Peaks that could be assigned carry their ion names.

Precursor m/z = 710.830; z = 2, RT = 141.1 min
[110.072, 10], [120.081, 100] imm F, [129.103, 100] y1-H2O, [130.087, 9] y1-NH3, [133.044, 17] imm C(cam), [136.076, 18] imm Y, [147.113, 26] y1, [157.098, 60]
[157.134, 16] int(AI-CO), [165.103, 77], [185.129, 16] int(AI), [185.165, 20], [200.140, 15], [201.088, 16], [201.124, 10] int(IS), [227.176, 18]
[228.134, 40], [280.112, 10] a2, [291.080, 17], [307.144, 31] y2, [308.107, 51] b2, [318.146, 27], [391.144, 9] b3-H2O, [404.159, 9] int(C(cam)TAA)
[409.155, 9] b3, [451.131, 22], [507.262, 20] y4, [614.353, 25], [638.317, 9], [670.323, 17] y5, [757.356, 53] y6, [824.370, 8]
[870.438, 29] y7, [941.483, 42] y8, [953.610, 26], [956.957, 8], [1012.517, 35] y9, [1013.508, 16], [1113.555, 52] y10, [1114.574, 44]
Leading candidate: FC(cam)TAAISYSLC(cam)K
Estimated probability: 90%
PTMs: carbamidomethylation on C2 and carbamidomethylation on C11
Chemical formula: C62H97N15O19S2
Calculated monoisotopic mass: 1419.6527 Da
Bond coverage: 9 of 11
Organism: Homo sapiens
Stretches of unproven order: F1-C2, S9-L10

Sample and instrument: Taxonomy: Homo sapiens. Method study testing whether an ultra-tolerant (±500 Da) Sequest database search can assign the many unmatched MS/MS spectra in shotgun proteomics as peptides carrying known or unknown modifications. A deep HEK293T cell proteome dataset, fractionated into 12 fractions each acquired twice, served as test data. Protease for the digest: trypsin. Precursors were fragmented using HCD.